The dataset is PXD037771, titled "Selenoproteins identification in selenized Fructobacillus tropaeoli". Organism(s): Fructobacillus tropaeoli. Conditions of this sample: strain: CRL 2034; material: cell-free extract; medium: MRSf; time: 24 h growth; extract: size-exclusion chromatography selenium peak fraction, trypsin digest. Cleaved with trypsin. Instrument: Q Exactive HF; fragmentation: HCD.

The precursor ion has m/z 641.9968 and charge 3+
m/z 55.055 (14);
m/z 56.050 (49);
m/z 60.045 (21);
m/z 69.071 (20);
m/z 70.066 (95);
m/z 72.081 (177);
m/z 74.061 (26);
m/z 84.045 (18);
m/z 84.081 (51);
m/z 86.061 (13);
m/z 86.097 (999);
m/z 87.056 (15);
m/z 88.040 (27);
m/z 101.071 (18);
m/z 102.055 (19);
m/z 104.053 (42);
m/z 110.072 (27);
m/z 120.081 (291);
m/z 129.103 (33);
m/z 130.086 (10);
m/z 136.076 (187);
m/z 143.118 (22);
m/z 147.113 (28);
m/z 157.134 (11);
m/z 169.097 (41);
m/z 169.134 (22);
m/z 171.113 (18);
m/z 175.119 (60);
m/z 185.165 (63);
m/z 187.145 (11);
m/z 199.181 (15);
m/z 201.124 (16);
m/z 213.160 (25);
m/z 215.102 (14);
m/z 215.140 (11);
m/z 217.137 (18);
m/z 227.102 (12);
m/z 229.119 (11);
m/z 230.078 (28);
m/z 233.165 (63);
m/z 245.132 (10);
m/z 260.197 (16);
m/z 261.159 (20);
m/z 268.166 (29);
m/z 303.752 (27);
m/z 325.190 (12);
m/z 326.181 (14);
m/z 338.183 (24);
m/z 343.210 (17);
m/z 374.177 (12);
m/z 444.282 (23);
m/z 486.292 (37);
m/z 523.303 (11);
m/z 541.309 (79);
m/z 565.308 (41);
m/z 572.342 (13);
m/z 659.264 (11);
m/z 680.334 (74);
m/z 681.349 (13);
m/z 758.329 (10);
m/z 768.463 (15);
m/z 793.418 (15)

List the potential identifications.
#1 DNEGKDVLLFIDNIYR | confident

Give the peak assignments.
72.08	imm V
84.05	imm E-H2O
84.08	imm K-NH3
86.10	imm L/I
87.06	imm N
88.04	a(1)
102.06	imm E
120.08	imm F
136.08	imm Y
175.12	y(1)
185.17	internal VL-CO
201.12	internal ID-CO
213.16	internal VL
215.10	internal DV
229.12	internal ID
230.08	b(2)
233.17	internal LF-CO
261.16	internal LF
338.18	y(2)
565.31	y(4)
659.26	b(6)
680.33	y(5)
758.33	b(7)
793.42	y(6)

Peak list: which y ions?
y1, y2, y4, y5 and y6.

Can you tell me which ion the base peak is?
The signal at m/z 86.097 corresponds to imm L/I, namely the immonium ion of leucine or isoleucine.

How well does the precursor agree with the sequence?
The calculated m/z equals 641.9985; accordingly, the error equals -2.7 ppm.